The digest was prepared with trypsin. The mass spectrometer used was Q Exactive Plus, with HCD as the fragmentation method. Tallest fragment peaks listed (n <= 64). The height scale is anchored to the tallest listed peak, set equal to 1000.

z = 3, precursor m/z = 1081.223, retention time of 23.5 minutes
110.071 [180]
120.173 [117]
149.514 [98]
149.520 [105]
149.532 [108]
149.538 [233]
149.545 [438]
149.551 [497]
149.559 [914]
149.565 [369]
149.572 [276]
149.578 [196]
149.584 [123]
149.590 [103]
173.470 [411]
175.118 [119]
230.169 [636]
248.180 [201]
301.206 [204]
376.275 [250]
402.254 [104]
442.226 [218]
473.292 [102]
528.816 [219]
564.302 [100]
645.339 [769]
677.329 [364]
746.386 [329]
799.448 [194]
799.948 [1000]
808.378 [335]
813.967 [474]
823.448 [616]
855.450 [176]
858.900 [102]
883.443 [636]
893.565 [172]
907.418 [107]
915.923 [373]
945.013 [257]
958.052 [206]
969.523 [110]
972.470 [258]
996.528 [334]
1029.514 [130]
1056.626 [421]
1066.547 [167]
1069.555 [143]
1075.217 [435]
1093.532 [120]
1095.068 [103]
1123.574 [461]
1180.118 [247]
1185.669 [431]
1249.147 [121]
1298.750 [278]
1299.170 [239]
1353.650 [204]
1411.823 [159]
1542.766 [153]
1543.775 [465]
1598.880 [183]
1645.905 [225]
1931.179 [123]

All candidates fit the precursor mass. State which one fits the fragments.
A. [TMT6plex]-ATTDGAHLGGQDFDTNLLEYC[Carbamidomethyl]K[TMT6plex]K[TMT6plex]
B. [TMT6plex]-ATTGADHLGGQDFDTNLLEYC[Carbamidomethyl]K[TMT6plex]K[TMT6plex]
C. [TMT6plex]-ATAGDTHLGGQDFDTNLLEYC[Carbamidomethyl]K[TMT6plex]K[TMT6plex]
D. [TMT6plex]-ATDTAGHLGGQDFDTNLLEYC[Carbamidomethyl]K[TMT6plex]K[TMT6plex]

C.

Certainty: 90%
Peak identities: 376.275 = y1 | 893.565 = y3 | 1056.626 = y4 | 528.816 = y4(2+) | 1185.669 = y5 | 1298.750 = y6 | 1411.823 = y7 | 813.967 = y9(2+) | 945.013 = y11(2+) | 1066.547 = y13(2+) | 1095.068 = y14(2+) | 1123.574 = y15(2+) | 1180.118 = y16(2+) | 1299.170 = y18(2+) | 301.206 = b1 | 402.254 = b2 | 473.292 = b3 | 645.339 = b5 | 746.386 = b6 | 883.443 = b7 | 442.226 = b7(2+) | 996.528 = b8 | 1353.650 = b12 | 677.329 = b12(2+) | 808.378 = b14(2+) | 858.900 = b15(2+) | 915.923 = b16(2+) | 972.470 = b17(2+) | 1093.532 = b19(2+) | 907.418 = b16-NH3(2+) | 855.450 = a7 | 1075.217 = p-H2O(3+) | 110.071 = Imm-H | 230.169 = tag ion